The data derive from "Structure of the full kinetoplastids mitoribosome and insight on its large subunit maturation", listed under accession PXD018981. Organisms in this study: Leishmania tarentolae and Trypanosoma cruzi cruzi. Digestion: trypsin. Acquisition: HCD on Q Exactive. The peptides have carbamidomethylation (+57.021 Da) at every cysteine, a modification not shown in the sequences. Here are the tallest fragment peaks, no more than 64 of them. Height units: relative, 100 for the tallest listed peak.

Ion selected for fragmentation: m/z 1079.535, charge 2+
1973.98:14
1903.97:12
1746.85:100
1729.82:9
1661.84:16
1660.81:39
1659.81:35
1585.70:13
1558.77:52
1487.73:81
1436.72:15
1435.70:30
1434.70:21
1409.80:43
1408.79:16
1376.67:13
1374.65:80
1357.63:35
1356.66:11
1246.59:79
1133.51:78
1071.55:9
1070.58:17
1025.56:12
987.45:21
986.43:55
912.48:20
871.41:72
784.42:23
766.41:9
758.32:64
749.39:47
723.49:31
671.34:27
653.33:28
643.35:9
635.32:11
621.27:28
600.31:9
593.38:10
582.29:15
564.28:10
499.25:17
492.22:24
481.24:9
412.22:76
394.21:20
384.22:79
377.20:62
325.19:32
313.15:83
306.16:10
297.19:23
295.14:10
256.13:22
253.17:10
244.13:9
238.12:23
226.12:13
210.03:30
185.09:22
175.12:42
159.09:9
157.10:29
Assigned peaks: 157.10 [a2], 175.12 [y1], 185.09 [b2], 226.12 [int PAG], 238.12 [b3-18], 244.13 [int GVS], 256.13 [b3], 295.14 [b4-18], 306.16 [y2], 313.15 [b4], 325.19 [int PAGV], 377.20 [y3], 384.22 [a5], 394.21 [b5-18], 412.22 [b5], 481.24 [b6-18], 492.22 [y4], 499.25 [b6], 582.29 [b7-18], 621.27 [y5], 653.33 [b8-18], 671.34 [b8], 758.32 [y6], 766.41 [b9-18], 784.42 [b9], 871.41 [y7], 912.48 [b10], 986.43 [y8], 1025.56 [b11], 1133.51 [y9], 1246.59 [y10], 1357.63 [y11-17], 1374.65 [y11], 1487.73 [y12], 1558.77 [y13], 1659.81 [y14], 1660.81 [y14+i], 1729.82 [y15-17], 1746.85 [y15], 1973.98 [y18]
Ranked matches:
  SPAGVSTALQLFDIHEDAMR [99%]
PTMs: none | Molecular formula: C93H148N26O31S | Calculated mass: 2157.0525 Da | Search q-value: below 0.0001 | Neutral mass: 2157.055 Da | Stretches of unproven order: S1-P2
Another precursor seems to contribute: IRNLLLPPNYVDSSTLWR/2 at m/z 1079.09, with 723.49 [b6], 749.39 [y6], 1408.79 [b12], 1434.70 [y12]